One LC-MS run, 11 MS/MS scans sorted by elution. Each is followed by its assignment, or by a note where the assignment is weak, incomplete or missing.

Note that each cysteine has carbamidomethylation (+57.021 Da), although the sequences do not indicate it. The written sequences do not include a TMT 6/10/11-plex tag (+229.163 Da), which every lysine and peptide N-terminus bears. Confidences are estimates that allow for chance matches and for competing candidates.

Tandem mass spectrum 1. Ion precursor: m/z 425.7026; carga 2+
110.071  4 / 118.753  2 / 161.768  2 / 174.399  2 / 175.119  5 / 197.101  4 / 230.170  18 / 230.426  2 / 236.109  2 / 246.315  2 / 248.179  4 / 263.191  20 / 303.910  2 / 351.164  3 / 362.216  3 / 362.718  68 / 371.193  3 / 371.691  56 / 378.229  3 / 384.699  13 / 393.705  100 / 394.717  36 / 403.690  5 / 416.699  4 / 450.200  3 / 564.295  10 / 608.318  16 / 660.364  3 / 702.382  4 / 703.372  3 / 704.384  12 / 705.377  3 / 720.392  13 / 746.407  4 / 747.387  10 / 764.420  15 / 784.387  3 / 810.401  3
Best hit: not identified

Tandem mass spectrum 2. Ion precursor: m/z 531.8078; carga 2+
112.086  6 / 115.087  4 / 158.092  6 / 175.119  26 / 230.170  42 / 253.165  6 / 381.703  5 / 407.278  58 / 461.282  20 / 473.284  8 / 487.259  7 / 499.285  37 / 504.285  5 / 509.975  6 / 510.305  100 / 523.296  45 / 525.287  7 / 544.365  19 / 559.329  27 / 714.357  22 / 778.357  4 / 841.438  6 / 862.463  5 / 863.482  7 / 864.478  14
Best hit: none found

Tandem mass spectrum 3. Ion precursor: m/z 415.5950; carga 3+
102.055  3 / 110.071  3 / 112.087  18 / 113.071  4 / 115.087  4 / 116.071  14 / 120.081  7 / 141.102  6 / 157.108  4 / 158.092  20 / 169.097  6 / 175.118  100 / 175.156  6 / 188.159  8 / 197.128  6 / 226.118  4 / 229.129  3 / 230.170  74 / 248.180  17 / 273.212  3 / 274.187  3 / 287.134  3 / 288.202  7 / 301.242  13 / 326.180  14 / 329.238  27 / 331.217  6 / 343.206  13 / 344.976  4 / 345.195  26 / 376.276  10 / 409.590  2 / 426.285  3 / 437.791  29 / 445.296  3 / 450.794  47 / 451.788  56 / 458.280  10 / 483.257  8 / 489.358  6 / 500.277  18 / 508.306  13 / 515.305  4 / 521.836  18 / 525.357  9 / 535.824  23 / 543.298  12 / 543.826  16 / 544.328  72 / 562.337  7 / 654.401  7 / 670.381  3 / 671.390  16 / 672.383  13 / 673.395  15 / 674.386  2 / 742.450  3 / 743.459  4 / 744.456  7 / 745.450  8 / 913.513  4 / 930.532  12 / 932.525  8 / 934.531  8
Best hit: DLSKPAR
Confidence in the match: 25%
Fragment assignments: {"112.087": "imm. R-NH3", "157.108": "y1-H2O", "158.092": "y1-NH3", "175.118": "y1", "229.129": "y2-NH3", "230.170": "intact tag", "326.180": "y3-NH3", "343.206": "y3", "345.195": "b1", "409.590": "parent-H2O+++", "450.794": "y6++", "451.788": "b4++", "458.280": "b2"}

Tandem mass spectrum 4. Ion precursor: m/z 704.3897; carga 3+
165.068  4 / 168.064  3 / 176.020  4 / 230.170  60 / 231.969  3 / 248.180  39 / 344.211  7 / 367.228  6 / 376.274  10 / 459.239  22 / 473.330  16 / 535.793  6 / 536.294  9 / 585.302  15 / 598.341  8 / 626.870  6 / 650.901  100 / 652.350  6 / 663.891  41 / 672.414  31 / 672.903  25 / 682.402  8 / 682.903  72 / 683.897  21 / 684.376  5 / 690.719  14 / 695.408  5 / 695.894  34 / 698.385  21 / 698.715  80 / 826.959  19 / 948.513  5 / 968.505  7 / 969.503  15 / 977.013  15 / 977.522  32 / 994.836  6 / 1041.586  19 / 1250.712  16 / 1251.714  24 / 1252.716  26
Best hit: NDLSSAPRPEGERPK
Confidence in the match: 70%
Fragment assignments: {"230.170": "intact tag", "344.211": "b1", "376.274": "y1", "459.239": "b2", "473.330": "y2", "535.793": "b8++", "698.385": "parent-H2O+++", "698.715": "parent-NH3+++", "826.959": "y13++", "1041.586": "y7"}

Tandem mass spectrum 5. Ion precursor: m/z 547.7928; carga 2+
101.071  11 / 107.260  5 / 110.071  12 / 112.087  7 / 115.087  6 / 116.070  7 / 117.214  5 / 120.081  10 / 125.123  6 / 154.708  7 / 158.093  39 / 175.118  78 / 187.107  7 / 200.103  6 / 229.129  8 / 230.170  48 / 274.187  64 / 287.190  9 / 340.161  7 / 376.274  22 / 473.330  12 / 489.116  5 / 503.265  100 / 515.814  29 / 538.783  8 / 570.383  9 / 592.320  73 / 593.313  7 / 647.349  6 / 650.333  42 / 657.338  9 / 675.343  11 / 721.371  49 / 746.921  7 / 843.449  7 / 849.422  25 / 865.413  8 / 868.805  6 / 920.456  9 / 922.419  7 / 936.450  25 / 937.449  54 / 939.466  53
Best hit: GTDFAQAR
Confidence in the match: 85%
Error: -0.8 ppm
Order not shown by the fragments: T2-D3
Fragment assignments: {"101.071": "imm. Q", "112.087": "imm. R-NH3", "120.081": "imm. F", "158.093": "y1-NH3", "175.118": "y1", "200.103": "internal AQ", "229.129": "y2-NH3", "230.170": "intact tag", "287.190": "b1", "503.265": "b3", "538.783": "parent-H2O++", "592.320": "y5", "650.333": "b4", "721.371": "b5", "849.422": "b6", "920.456": "b7"}

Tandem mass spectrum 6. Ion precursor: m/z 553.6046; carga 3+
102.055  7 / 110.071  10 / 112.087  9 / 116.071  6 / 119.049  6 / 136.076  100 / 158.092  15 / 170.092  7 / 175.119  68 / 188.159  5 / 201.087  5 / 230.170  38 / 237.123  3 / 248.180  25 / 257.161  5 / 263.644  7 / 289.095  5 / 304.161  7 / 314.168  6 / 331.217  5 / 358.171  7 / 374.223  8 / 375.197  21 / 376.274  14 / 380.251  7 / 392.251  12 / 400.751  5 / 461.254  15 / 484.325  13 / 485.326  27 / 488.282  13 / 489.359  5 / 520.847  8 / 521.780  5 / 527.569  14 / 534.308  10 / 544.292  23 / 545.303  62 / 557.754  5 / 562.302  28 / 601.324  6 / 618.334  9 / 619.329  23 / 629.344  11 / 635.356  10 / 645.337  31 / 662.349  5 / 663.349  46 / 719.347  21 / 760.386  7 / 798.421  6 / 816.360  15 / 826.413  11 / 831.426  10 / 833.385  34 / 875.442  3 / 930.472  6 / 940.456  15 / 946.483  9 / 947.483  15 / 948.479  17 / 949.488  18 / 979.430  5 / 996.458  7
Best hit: unidentified

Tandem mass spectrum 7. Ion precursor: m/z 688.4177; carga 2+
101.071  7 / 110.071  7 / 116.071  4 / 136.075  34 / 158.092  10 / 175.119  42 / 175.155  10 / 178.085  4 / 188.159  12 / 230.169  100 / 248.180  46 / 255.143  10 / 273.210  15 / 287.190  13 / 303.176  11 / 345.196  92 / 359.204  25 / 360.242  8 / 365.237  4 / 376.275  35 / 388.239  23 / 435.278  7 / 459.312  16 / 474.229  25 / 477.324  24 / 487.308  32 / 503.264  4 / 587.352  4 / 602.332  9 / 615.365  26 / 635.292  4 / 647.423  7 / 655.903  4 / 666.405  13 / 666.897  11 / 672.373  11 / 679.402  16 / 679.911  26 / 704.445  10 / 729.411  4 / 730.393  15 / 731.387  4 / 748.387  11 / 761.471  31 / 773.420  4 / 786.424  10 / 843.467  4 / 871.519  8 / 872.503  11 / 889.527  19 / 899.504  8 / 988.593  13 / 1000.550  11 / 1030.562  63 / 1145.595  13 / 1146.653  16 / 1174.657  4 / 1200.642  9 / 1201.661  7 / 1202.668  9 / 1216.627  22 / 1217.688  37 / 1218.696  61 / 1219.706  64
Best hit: GDEVRLTK
Confidence in the match: 40%
Fragment assignments: {"230.169": "intact tag", "287.190": "b1", "365.237": "y4-NH3++", "376.275": "y1", "459.312": "y2-H2O", "477.324": "y2", "503.264": "a3", "679.402": "parent-H2O++", "679.911": "parent-NH3++", "786.424": "b5", "871.519": "a6", "899.504": "b6", "1000.550": "b7"}

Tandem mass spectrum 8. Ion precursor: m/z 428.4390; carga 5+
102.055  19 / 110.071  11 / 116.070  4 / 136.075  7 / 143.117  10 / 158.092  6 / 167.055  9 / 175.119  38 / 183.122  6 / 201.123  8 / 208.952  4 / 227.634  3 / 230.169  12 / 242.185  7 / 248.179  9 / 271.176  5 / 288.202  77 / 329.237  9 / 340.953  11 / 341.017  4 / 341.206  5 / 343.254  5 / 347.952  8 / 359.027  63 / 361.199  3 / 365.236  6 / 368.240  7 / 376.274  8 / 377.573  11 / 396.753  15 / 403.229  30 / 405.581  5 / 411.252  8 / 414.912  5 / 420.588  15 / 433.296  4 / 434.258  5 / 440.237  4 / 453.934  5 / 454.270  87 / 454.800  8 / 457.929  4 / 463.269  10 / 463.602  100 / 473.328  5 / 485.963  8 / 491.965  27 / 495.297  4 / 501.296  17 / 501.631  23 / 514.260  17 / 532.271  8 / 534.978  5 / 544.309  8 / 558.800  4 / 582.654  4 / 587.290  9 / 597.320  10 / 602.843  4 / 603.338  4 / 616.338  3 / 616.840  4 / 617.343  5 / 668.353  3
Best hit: unassigned

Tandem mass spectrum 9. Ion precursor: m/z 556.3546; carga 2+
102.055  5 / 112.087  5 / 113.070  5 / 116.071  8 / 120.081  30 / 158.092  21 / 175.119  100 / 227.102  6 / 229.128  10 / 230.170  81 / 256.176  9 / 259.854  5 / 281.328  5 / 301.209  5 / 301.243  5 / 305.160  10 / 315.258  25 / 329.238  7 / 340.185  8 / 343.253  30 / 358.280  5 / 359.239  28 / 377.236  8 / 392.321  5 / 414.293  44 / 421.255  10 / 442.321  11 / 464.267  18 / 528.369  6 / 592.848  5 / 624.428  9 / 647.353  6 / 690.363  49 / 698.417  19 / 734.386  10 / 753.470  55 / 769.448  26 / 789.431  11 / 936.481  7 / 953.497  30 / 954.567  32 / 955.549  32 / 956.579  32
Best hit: IAPLELAR
Confidence in the match: 70%
Fragment assignments: {"102.055": "imm. E", "112.087": "imm. R-NH3", "158.092": "y1-NH3", "175.119": "y1", "229.128": "y2-NH3", "230.170": "intact tag", "315.258": "a1", "340.185": "internal PLE", "343.253": "b1", "359.239": "y3", "414.293": "b2", "624.428": "b4", "698.417": "y6", "753.470": "b5", "769.448": "y7"}

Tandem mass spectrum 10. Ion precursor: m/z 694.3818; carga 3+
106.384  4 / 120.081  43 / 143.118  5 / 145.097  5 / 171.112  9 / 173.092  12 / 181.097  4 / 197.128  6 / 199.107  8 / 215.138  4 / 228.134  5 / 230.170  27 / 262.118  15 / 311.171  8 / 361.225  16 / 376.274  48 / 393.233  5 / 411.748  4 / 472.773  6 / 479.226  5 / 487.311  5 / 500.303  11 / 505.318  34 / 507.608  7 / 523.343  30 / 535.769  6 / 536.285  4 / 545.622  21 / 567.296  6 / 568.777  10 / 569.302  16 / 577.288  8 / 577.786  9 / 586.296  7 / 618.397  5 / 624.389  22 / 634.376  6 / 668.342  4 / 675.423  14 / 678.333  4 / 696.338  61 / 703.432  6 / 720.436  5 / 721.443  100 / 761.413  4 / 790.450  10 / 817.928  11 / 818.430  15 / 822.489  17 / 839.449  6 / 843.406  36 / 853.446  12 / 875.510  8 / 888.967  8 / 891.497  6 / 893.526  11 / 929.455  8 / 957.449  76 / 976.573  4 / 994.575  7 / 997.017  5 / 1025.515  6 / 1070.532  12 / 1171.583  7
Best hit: none found

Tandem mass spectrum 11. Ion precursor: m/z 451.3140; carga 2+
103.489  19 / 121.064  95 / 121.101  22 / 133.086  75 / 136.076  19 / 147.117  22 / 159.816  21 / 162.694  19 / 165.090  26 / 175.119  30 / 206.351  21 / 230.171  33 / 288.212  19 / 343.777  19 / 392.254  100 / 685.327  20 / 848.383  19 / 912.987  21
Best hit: unknown

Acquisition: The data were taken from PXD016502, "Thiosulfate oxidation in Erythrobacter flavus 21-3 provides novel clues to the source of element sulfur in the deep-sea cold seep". Organism: Qipengyuania flava. Conditions of this sample: strain: 21-3; genome: CP032228; material: cells; genotype: wild type; medium: 2216E marine broth in artificial seawater. The sample was digested using trypsin. Fragmentation was carried out by HCD, with Q Exactive Plus as the instrument.